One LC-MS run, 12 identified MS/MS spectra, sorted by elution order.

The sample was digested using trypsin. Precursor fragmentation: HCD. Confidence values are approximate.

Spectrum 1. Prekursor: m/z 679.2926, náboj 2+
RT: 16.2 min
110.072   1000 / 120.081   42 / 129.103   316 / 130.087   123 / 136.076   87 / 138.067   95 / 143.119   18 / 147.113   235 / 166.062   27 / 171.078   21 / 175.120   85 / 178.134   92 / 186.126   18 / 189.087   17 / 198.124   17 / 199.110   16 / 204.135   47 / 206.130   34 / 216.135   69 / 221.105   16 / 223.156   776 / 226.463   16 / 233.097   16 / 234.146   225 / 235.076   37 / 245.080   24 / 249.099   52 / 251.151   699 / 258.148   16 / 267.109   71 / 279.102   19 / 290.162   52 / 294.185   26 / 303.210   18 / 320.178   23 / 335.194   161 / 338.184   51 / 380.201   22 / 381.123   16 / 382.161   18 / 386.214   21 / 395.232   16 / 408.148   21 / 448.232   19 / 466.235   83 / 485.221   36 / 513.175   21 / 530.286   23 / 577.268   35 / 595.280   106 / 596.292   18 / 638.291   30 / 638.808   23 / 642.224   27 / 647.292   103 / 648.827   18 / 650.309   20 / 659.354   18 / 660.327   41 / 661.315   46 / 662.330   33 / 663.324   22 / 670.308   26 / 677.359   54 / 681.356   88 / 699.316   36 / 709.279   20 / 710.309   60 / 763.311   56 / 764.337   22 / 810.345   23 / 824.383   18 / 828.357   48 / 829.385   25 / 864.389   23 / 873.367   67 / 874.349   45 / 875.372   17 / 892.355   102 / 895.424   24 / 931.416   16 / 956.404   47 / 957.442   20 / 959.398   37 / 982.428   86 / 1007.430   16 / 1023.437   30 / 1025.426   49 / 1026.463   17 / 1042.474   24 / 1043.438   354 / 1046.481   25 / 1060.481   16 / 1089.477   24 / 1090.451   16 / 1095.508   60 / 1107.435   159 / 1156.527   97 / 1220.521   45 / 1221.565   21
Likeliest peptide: HLSM[Oxidation]YDEMTSK
Confidence: 99%
Intensity explained: 73%
Measured neutral mass: 1356.571 Da
Matched peaks: [(110.072, "immonium H"), (129.103, "y1-H2O"), (130.087, "y1-NH3"), (136.076, "immonium Y"), (147.113, "y1"), (171.078, "internal TS-H2O"), (189.087, "internal TS"), (216.135, "y2-H2O"), (223.156, "a2"), (233.097, "internal MT"), (234.146, "y2"), (235.076, "internal SM[Oxidation]"), (245.080, "internal DE"), (251.151, "b2"), (335.194, "y3"), (338.184, "b3"), (382.161, "b6++"), (466.235, "y4"), (485.221, "b4"), (577.268, "y5-H2O"), (595.280, "y5"), (647.292, "prec-CH4SO++"), (699.316, "b6-CH4SO"), (710.309, "y6"), (763.311, "b6"), (828.357, "b7-CH4SO"), (873.367, "y7"), (874.349, "b7-H2O"), (892.355, "b7"), (956.404, "y8-CH4SO"), (959.398, "b8-CH4SO"), (1043.438, "y9-CH4SO"), (1107.435, "y9"), (1156.527, "y10-CH4SO"), (1220.521, "y10")]

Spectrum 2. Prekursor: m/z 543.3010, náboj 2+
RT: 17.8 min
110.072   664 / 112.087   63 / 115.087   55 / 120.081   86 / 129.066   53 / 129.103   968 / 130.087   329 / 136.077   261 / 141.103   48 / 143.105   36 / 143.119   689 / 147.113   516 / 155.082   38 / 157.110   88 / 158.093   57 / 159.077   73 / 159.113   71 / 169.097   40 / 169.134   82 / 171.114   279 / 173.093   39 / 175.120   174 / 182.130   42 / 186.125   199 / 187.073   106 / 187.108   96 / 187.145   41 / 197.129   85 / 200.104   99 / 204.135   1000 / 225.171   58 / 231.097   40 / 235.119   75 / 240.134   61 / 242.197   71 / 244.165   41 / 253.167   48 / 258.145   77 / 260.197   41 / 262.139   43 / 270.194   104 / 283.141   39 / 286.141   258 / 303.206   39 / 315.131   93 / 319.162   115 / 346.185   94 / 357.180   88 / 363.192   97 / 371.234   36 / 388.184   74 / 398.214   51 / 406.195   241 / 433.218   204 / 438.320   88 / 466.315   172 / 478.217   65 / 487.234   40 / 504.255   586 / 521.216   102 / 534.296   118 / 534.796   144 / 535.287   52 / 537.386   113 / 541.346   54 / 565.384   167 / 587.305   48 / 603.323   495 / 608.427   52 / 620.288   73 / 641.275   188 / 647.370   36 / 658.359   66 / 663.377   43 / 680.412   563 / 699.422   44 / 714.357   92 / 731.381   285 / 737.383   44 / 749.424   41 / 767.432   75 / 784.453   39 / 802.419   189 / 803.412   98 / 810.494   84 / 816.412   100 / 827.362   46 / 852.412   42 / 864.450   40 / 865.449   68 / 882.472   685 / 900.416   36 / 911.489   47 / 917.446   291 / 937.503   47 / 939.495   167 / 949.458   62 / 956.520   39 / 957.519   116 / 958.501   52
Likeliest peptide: RLPVVDSDGK
Confidence: 99%
Intensity explained: 43%
Measured neutral mass: 1084.587 Da
Matched peaks: [(112.087, "immonium R-NH3"), (129.103, "y1-H2O"), (130.087, "y1-NH3"), (147.113, "y1"), (186.125, "y2-H2O"), (187.108, "y2-NH3"), (204.135, "y2"), (242.197, "a2"), (253.167, "b2-NH3"), (270.194, "b2"), (319.162, "y3"), (388.184, "y4-H2O"), (406.195, "y4"), (438.320, "a4"), (466.315, "b4"), (534.296, "prec-H2O++"), (534.796, "prec-H2O++ isotope"), (537.386, "a5"), (565.384, "b5"), (620.288, "y6"), (680.412, "b6"), (816.412, "y8"), (865.449, "b8-NH3"), (882.472, "b8"), (911.489, "y9-H2O"), (939.495, "b9")]
Looks chimeric with: GIDAQVASGGGR/2 at m/z 544.28, with b2 171.114, y1 175.120, b3 286.141, y4 346.185, b4 357.180, y5 433.218, y6 504.255, y7 603.323, y8 731.381, y9 802.419, y10 917.446

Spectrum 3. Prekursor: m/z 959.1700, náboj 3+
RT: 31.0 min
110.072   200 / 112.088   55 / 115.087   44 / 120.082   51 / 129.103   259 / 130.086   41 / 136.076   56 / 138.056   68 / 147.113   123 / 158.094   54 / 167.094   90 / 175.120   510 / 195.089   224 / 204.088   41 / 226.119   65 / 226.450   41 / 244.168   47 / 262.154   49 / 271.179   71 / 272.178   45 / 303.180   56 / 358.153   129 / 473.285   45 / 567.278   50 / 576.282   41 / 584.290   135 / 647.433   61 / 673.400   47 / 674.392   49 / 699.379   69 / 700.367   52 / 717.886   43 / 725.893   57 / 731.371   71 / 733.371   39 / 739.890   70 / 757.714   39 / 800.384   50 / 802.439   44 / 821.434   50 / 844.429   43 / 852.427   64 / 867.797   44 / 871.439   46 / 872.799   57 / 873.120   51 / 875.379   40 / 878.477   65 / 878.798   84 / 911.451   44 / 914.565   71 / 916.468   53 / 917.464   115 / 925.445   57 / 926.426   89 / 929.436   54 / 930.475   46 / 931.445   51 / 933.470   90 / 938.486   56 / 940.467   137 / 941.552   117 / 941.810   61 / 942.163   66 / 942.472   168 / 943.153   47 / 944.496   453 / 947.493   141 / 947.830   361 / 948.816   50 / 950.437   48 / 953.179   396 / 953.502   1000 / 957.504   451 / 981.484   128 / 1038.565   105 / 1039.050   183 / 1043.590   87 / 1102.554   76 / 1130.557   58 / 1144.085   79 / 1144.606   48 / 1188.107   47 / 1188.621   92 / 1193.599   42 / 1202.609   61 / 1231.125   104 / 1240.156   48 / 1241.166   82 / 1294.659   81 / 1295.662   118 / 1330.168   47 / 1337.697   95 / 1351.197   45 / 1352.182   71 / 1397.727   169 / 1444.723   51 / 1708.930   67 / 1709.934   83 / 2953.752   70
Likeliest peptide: QNHTYRPNRPLTPQEELQTVGQLR
Confidence: 90%
Intensity explained: 37%
Measured neutral mass: 2874.488 Da
Matched peaks: [(110.072, "immonium H"), (112.088, "immonium R-NH3"), (136.076, "immonium Y"), (158.094, "y1-NH3"), (175.120, "y1"), (271.179, "y2-NH3"), (473.285, "y4"), (584.290, "b9++"), (673.400, "y6"), (699.379, "y12++"), (731.371, "b12-NH3++"), (739.890, "b12++"), (800.384, "b6"), (878.477, "y22+++"), (953.179, "prec-H2O+++"), (953.502, "prec-NH3+++"), (981.484, "b16++"), (1038.565, "y18++"), (1043.590, "y9"), (1193.599, "b20-NH3++"), (1240.156, "y21-NH3++"), (1294.659, "b22++"), (1351.197, "b23++"), (1397.727, "y12"), (1708.930, "y15"), (1709.934, "y15 isotope")]

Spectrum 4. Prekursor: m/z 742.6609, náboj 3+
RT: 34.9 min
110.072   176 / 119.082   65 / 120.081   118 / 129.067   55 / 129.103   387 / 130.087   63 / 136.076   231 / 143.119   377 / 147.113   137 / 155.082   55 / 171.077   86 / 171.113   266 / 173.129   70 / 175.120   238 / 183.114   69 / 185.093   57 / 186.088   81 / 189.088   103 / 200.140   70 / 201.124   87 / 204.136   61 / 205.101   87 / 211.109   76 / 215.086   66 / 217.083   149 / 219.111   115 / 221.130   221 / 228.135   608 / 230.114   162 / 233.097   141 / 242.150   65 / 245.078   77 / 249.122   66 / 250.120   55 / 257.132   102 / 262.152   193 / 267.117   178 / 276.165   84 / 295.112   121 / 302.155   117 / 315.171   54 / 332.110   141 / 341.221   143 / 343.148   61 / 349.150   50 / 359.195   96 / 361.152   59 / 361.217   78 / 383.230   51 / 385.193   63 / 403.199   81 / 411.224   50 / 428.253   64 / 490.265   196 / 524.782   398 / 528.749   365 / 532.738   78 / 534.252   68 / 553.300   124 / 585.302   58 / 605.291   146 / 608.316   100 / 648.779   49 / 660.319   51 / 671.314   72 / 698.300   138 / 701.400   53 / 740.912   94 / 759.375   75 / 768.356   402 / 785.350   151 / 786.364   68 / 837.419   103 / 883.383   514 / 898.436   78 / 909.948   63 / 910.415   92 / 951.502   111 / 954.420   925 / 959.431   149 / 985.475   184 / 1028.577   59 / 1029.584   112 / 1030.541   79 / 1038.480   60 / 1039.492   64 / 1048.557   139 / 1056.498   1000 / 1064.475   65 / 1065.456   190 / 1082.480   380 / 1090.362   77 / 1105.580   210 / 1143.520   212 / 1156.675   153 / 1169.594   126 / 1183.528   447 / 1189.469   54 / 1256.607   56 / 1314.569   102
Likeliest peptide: TDDETM[Oxidation]ANYIASLNHEETR
Confidence: 99%
Intensity explained: 20%
Measured neutral mass: 2224.961 Da
Matched peaks: [(110.072, "immonium H"), (136.076, "immonium Y"), (175.120, "y1"), (189.088, "a2"), (217.083, "b2"), (276.165, "y2"), (332.110, "b3"), (349.150, "internal ANY"), (534.252, "y4"), (585.302, "y10++"), (671.314, "y5"), (759.375, "y13++"), (785.350, "y6"), (898.436, "y7"), (985.475, "y8"), (1039.492, "y9-NH3"), (1056.498, "y9"), (1169.594, "y10")]
Looks chimeric with: GLMTQADYDEVSR/2 at m/z 742.84, with b2 171.113, y2 262.152, b3 302.155, y3 361.217, b4 403.199, y4 490.265, y5 605.291, y6 768.356, y7 883.383, y8 954.420, y9 1082.480, y10 1183.528, y11 1314.569

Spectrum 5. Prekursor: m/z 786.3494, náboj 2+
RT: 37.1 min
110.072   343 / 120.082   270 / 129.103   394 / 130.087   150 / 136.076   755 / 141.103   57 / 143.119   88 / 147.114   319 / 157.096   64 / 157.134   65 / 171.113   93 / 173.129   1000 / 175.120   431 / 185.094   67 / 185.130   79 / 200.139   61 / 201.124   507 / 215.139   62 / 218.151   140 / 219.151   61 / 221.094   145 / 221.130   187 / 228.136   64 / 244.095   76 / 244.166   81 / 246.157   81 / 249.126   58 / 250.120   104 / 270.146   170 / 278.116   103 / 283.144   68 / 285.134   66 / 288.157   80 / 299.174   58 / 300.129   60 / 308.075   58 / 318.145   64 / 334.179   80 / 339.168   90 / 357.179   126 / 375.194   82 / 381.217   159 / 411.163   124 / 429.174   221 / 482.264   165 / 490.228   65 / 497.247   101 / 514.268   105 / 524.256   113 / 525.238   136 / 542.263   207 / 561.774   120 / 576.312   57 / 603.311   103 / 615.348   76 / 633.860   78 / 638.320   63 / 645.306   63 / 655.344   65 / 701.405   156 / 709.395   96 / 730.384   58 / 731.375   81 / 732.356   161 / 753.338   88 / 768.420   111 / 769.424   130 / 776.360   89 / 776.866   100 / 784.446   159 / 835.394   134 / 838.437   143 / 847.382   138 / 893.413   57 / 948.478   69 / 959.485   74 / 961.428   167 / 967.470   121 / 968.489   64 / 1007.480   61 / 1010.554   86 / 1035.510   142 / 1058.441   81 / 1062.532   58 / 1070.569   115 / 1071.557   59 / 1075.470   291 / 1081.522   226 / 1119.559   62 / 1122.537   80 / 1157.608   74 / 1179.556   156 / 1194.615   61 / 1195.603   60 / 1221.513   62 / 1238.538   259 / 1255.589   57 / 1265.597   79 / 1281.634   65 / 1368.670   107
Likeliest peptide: YGIYNNDELDEAR
Confidence: 99%
Intensity explained: 22%
Measured neutral mass: 1570.684 Da
Matched peaks: [(136.076, "immonium Y"), (175.120, "y1"), (221.094, "b2"), (246.157, "y2"), (334.179, "b3"), (490.228, "y4"), (497.247, "b4"), (603.311, "y5"), (732.356, "y6"), (847.382, "y7"), (961.428, "y8"), (1058.441, "y9-NH3"), (1075.470, "y9"), (1221.513, "y10-NH3"), (1238.538, "y10")]

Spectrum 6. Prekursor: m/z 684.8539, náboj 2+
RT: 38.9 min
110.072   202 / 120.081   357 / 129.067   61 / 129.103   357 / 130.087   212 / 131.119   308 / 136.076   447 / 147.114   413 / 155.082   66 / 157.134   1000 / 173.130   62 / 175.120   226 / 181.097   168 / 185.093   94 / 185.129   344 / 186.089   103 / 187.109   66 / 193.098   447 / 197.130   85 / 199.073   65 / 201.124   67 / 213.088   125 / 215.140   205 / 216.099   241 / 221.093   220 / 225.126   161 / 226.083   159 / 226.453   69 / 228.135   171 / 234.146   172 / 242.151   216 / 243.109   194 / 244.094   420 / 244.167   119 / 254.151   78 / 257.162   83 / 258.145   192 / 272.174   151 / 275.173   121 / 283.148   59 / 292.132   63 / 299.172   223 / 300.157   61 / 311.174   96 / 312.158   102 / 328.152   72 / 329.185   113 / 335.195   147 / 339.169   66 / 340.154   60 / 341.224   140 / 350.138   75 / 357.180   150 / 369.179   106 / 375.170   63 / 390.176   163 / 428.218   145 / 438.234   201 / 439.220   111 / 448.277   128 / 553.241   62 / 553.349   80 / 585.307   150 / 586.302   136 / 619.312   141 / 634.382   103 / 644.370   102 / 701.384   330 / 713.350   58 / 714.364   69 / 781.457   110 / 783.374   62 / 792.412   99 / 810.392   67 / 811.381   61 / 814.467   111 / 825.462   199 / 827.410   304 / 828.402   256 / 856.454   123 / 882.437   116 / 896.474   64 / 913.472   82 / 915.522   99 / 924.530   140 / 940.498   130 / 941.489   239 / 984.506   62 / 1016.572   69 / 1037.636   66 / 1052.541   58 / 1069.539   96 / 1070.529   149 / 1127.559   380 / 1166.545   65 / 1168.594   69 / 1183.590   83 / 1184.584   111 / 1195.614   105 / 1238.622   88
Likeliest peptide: IQGSSDFSVLTSK
Confidence: 99%
Intensity explained: 23%
Measured neutral mass: 1367.693 Da
Matched peaks: [(120.081, "immonium F"), (129.103, "y1-H2O"), (130.087, "y1-NH3"), (147.114, "y1"), (225.126, "b2-NH3"), (234.146, "y2"), (242.151, "b2"), (299.172, "b3"), (335.195, "y3"), (350.138, "internal SDF"), (369.179, "b4-NH3"), (448.277, "y4"), (619.312, "y12-H2O++"), (634.382, "y6"), (781.457, "y7"), (896.474, "y8"), (1052.541, "y10-H2O"), (1070.529, "y10"), (1127.559, "y11")]
Looks chimeric with: ALNEINQFYQK/2 at m/z 684.35, with b2 185.129, y2 275.173, b4 428.218, y3 438.234, y4 585.307, y6 827.410, y7 940.498, y8 1069.539

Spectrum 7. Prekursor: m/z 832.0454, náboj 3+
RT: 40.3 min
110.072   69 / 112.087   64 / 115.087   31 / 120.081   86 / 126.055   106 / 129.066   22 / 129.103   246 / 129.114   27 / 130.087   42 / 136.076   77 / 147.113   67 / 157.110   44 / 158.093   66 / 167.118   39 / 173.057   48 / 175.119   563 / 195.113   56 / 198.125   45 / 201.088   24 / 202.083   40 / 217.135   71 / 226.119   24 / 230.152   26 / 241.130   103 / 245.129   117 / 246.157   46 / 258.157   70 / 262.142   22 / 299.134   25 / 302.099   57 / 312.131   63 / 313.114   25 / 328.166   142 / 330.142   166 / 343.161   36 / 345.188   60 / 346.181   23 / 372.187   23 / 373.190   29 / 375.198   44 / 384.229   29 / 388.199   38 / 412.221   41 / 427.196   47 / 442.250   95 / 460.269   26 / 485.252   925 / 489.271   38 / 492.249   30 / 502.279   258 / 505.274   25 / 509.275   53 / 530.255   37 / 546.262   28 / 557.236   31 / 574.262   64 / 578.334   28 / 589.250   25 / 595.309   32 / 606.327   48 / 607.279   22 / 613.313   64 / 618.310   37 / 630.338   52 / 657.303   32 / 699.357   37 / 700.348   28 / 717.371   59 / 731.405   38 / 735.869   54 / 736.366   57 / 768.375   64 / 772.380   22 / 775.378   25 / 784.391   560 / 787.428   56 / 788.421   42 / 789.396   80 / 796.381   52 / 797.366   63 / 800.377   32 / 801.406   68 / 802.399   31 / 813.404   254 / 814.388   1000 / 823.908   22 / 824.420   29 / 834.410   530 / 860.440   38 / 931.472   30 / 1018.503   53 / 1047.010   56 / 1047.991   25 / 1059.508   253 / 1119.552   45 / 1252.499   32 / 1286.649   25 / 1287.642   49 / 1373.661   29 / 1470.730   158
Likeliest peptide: DGEADQSNFKDPATSAELEVQDK
Confidence: 90%
Intensity explained: 10%
Measured neutral mass: 2493.114 Da
Matched peaks: [(120.081, "immonium F"), (129.103, "y1-H2O"), (130.087, "y1-NH3"), (147.113, "y1"), (173.057, "b2"), (262.142, "y2"), (302.099, "b3"), (372.187, "y3-H2O"), (489.271, "y4"), (618.310, "y5"), (731.405, "y6"), (860.440, "y7"), (931.472, "y8"), (1018.503, "y9"), (1119.552, "y10"), (1287.642, "y12")]

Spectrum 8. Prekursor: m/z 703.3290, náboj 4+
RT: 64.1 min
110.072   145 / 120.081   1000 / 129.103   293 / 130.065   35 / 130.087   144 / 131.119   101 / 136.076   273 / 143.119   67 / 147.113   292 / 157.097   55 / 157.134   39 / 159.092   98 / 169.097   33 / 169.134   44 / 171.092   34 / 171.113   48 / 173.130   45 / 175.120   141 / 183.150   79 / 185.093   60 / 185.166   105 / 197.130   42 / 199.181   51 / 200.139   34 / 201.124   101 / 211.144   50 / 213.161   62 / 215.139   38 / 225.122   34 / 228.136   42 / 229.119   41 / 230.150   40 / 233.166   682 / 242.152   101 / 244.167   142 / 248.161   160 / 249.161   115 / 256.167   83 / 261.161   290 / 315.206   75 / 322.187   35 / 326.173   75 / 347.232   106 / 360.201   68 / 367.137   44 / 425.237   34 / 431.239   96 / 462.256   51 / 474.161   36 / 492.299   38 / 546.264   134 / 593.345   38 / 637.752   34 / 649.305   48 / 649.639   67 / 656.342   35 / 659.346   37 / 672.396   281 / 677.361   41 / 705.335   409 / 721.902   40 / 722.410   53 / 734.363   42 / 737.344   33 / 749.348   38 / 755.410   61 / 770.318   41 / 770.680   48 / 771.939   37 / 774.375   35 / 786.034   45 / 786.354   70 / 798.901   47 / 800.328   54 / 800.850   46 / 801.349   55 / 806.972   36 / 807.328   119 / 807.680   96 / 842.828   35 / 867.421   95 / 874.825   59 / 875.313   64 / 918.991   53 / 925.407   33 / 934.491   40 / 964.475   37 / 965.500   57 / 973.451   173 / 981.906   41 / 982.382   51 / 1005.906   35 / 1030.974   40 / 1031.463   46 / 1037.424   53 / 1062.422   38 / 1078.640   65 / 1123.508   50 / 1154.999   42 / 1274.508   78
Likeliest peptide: LFIQTM[Oxidation]DPDHEDRFDFDPLDVTK
Confidence: 95%
Intensity explained: 45%
Measured neutral mass: 2809.287 Da
Matched peaks: [(110.072, "immonium H"), (120.081, "immonium F"), (129.103, "y1-H2O"), (130.087, "y1-NH3"), (147.113, "y1"), (230.150, "y2-H2O"), (233.166, "a2"), (248.161, "y2"), (261.161, "b2"), (326.173, "internal DPL"), (347.232, "y3"), (462.256, "y4"), (649.305, "y16+++"), (649.639, "y16+++ isotope"), (672.396, "y6"), (734.363, "y12++"), (867.421, "y14++"), (934.491, "y8"), (973.451, "y16++"), (1030.974, "y17++"), (1154.999, "y19++")]

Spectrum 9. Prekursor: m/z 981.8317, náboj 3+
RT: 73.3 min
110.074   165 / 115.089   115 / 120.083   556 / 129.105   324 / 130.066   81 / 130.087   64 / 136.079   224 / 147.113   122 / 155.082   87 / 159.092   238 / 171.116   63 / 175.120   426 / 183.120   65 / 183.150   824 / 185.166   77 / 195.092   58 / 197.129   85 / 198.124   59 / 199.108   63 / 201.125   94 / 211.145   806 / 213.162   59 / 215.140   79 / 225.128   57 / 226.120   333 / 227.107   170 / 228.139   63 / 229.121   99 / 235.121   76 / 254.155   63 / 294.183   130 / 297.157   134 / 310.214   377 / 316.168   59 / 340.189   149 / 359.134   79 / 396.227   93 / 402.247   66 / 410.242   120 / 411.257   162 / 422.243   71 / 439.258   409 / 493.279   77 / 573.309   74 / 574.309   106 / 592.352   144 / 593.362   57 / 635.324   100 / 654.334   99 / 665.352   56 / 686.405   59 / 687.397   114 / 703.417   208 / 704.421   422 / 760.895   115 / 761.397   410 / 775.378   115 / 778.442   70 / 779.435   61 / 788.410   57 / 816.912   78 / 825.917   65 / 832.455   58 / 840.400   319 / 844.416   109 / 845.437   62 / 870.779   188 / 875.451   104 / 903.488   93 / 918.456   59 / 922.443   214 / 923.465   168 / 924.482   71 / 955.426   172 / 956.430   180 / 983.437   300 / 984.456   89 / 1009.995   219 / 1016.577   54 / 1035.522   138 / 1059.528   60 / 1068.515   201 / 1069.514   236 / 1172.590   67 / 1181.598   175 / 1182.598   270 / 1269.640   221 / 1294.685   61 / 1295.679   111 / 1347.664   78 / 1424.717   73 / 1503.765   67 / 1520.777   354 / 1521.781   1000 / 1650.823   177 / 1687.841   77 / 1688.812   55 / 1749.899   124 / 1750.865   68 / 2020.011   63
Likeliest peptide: VSFPPVQAVPSFPSSFPHLFSGNDNIR
Confidence: 90%
Intensity explained: 17%
Measured neutral mass: 2942.473 Da
Matched peaks: [(110.074, "immonium H"), (120.083, "immonium F"), (175.120, "y1"), (316.168, "b3-H2O"), (402.247, "y3"), (635.324, "y11++"), (775.378, "y7"), (844.416, "y15++"), (870.779, "y24+++"), (922.443, "y8"), (1009.995, "y18++"), (1035.522, "y9"), (1059.528, "y19++"), (1172.590, "y10"), (1269.640, "y11"), (1687.841, "y15")]

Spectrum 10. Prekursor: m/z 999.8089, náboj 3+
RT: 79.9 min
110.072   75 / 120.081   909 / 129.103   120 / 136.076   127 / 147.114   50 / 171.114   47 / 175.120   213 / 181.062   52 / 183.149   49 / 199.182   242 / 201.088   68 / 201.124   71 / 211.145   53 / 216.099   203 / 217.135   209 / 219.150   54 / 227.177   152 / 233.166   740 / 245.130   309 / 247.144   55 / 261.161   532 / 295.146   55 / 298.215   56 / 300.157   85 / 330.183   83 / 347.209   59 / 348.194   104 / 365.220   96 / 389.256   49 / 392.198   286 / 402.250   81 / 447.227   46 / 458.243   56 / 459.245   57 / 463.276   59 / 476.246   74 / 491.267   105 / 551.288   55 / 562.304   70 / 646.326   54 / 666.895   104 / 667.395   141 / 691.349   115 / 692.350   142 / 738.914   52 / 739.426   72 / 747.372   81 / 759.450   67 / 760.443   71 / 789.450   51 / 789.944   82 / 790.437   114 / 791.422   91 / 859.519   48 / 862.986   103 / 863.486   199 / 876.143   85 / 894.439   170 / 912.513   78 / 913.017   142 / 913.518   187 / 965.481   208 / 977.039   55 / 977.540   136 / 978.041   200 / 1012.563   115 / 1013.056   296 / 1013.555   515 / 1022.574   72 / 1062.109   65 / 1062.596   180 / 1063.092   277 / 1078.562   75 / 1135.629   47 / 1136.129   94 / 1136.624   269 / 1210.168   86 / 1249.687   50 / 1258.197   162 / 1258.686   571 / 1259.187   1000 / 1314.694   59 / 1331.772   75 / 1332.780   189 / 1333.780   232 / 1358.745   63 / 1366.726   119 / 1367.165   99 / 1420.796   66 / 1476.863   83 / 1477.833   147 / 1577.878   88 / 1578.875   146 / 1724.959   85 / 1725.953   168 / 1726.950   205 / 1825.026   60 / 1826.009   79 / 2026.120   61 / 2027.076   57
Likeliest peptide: LIAFYDDNHISIDGDTEIAFTEDVGAR
Confidence: 90%
Intensity explained: 17%
Measured neutral mass: 2996.405 Da
Matched peaks: [(110.072, "immonium H"), (120.081, "immonium F"), (136.076, "immonium Y"), (175.120, "y1"), (199.182, "a2"), (227.177, "b2"), (298.215, "b3"), (402.250, "y4"), (646.326, "y6"), (747.372, "y7"), (894.439, "y8"), (965.481, "y9"), (1078.562, "y10")]

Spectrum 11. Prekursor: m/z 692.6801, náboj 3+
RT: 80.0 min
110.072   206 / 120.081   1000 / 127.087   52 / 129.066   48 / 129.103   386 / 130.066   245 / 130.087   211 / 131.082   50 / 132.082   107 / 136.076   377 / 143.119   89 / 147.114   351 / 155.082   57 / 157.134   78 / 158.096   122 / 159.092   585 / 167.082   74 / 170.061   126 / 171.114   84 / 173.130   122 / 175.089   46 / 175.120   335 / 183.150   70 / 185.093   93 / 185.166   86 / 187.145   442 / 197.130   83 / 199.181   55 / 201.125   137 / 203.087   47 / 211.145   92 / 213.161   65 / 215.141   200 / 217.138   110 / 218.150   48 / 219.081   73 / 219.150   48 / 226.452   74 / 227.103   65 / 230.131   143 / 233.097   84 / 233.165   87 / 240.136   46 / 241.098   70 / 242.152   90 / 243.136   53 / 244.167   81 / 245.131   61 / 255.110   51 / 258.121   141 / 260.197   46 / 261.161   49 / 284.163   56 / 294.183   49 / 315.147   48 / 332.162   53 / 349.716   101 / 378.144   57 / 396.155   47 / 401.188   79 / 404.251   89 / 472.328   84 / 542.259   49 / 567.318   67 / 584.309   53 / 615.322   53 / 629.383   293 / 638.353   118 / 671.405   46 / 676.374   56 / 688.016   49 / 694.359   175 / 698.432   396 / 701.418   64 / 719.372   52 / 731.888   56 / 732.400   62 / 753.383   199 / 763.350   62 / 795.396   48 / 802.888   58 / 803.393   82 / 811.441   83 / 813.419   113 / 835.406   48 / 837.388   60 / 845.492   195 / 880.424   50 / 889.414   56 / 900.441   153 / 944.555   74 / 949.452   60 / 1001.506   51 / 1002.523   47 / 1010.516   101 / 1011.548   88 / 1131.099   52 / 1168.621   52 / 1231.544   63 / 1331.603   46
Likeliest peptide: TISMISIVDDTFDAYGTVK
Confidence: 99%
Intensity explained: 36%
Measured neutral mass: 2075.018 Da
Matched peaks: [(120.081, "immonium F"), (129.103, "y1-H2O"), (130.087, "y1-NH3"), (136.076, "immonium Y"), (147.114, "y1"), (187.145, "a2"), (197.130, "b2-H2O"), (215.141, "b2"), (284.163, "y5++"), (404.251, "y4"), (567.318, "y5"), (615.322, "b6-H2O"), (638.353, "y6"), (753.383, "y7"), (813.419, "y15-H2O++"), (845.492, "b8"), (900.441, "y8"), (1001.506, "y9"), (1231.544, "y11")]

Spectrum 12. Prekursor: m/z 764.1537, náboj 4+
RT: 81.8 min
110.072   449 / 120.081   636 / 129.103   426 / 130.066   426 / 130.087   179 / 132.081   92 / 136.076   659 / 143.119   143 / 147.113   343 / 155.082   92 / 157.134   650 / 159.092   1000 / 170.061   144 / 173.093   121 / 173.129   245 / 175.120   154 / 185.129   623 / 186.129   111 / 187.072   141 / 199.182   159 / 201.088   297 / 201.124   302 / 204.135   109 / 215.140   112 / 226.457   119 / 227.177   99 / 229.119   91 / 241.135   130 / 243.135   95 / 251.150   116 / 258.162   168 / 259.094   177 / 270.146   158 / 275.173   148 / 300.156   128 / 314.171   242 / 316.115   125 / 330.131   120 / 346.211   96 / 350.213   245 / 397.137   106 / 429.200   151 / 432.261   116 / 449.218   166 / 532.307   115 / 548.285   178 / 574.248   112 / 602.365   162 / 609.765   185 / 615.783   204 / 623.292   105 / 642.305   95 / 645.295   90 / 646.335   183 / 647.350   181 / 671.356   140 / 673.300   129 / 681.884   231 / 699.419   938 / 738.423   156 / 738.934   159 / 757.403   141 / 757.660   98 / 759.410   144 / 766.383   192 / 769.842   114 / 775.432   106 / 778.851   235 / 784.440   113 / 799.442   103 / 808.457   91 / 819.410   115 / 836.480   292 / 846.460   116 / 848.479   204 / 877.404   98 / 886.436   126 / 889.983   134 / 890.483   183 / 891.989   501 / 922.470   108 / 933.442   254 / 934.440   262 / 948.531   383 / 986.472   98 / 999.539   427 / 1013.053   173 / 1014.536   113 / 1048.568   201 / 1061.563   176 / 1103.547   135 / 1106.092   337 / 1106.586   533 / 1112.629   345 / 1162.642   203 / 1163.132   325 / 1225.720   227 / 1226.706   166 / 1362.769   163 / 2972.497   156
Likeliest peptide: LAEESSLLDAEISGYLHLLYHPGLLSGR
Confidence: 99%
Intensity explained: 43%
Measured neutral mass: 3052.586 Da
Matched peaks: [(110.072, "immonium H"), (136.076, "immonium Y"), (157.134, "a2"), (175.120, "y1"), (185.129, "b2"), (300.156, "internal LDA"), (314.171, "b3"), (316.115, "internal DAE"), (330.131, "internal AEE"), (350.213, "y7++"), (429.200, "internal LDAE"), (432.261, "y4"), (602.365, "y6"), (681.884, "y12++"), (699.419, "y7"), (738.423, "y13++"), (775.432, "y21+++"), (836.480, "y8"), (848.479, "y15++"), (891.989, "y16++"), (948.531, "y17++"), (999.539, "y9"), (1013.053, "y18++"), (1048.568, "y19++"), (1106.092, "y20++"), (1106.586, "y20++ isotope"), (1112.629, "y10"), (1162.642, "y21++"), (1225.720, "y11"), (1362.769, "y12")]